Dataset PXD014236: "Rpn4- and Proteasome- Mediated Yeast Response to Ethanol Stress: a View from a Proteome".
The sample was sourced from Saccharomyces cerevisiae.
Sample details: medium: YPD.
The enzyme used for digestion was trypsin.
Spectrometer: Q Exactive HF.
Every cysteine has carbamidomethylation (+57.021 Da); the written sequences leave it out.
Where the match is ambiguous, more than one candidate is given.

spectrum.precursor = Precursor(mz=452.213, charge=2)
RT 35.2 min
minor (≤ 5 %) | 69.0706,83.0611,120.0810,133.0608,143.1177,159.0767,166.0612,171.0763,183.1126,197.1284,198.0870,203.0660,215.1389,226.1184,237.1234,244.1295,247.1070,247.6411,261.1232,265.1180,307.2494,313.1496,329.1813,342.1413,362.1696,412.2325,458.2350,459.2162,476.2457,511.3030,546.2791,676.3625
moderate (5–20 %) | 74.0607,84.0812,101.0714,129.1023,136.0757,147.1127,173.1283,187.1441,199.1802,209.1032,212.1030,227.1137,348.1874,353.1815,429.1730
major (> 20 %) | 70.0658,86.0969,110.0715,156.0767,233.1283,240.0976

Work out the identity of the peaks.
70.07: imm P
74.06: imm T
86.10: imm L/I
110.07: imm H
136.08: imm Y
156.08: y1
187.14: TL-CO internal
197.13: TL-H2O internal
203.07: SD internal
209.10: y2-H2O
215.14: TL internal
227.11: y2
233.13: a2
237.12: YT-CO internal
247.11: YT-H2O internal
261.12: b2
265.12: YT internal
313.15: y6-H2O++
342.14: y3
362.17: b3
429.17: y4

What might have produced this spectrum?
PYTLSDAH, high, 99%